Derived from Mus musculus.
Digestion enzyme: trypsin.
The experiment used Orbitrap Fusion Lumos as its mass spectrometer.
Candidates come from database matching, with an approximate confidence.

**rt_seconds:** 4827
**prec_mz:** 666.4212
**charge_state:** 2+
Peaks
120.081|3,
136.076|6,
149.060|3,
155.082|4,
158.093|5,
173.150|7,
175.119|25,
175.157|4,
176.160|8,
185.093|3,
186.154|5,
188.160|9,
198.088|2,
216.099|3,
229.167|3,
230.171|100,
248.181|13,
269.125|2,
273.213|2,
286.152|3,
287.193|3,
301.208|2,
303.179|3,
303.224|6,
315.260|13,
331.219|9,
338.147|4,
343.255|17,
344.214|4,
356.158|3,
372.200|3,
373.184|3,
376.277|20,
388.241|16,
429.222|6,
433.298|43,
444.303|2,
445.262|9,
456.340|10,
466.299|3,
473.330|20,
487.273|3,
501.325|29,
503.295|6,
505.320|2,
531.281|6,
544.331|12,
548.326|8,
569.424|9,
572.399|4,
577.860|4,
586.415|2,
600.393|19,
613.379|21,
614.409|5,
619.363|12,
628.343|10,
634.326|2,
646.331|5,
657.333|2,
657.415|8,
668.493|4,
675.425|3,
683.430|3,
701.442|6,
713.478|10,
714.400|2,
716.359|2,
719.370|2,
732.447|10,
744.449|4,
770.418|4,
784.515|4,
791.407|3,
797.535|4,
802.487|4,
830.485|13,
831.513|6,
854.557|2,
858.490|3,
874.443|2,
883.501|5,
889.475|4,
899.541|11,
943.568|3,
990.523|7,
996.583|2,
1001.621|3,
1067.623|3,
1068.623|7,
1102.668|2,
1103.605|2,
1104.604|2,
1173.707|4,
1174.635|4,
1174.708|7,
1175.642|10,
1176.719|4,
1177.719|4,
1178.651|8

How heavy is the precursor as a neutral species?
1330.828 Da, from (m/z − 1.00728) × 2.

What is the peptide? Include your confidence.
1. (tmt)-TGIVLAN(deam)GK(tmt), 99%

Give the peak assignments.
230.171 = tag ion, 433.298 = y2, 501.325 = b3, 473.330 = a3, 376.277 = y1, 600.393 = b4, 388.241 = b2, 619.363 = y4, 899.541 = b7, 732.447 = y5, 713.478 = b5, 331.219 = b1, 657.415 = precursor-H2O 2+, 548.326 = y3, 303.224 = a1, 831.513 = y6, 784.515 = b6, 572.399 = a4, 1001.621 = y8

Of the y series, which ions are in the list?
y1, y2, y3, y4, y5, y6 and y8.